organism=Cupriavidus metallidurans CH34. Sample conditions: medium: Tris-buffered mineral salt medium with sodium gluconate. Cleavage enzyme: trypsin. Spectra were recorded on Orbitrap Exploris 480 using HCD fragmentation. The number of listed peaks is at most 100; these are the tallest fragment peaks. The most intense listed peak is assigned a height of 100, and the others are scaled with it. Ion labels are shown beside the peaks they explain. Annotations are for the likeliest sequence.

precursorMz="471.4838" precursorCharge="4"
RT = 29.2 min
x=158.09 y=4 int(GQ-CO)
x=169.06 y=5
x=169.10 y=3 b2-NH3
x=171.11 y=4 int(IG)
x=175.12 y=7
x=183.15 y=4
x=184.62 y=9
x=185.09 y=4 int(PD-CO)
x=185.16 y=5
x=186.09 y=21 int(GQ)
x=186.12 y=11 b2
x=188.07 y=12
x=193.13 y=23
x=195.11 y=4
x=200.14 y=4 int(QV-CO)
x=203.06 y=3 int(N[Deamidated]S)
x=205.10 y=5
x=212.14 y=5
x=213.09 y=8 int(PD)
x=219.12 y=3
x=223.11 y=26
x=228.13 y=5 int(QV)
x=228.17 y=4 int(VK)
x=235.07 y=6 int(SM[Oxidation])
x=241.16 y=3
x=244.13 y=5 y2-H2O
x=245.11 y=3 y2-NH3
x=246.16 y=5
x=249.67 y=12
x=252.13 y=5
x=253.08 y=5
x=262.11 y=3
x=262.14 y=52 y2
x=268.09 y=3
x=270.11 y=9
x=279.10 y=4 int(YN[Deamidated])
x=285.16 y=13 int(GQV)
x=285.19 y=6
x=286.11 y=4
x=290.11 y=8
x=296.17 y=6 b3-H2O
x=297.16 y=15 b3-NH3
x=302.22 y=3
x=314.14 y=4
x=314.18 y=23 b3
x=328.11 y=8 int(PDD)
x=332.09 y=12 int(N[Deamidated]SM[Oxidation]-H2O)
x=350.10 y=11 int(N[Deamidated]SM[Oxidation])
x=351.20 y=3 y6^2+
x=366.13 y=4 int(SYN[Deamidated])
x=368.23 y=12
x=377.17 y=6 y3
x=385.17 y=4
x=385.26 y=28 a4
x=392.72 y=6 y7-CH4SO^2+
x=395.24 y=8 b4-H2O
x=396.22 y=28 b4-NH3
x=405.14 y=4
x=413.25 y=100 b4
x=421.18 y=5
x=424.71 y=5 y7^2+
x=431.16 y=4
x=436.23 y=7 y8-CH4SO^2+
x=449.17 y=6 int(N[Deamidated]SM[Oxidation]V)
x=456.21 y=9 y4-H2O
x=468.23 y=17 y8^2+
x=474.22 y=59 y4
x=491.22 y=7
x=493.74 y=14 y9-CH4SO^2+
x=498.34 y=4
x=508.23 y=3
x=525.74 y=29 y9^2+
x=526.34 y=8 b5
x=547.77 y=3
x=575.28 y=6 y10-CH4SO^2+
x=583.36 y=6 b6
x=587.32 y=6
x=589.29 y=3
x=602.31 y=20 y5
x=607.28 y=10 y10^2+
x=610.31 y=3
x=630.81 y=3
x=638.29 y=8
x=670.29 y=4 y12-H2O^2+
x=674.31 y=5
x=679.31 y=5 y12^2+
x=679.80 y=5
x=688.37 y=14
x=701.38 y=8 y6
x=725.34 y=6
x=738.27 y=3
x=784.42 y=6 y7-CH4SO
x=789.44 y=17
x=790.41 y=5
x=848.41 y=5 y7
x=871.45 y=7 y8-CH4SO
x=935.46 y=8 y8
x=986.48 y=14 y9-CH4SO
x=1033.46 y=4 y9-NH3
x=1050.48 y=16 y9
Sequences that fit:
* KGQVIGSYN[Deamidated]SM[Oxidation]VKPDDK [secure]
Mods: deamidation on N9 and oxidation on M11
Chemical formula: C80H131N21O29S
Precursor error: -4.3 ppm
Cleavages seen: 14 of 16
Source protein: Glutathione peroxidase (Rmet_0018, Q1LSH2)
Position in protein: 179-195
Species: Cupriavidus metallidurans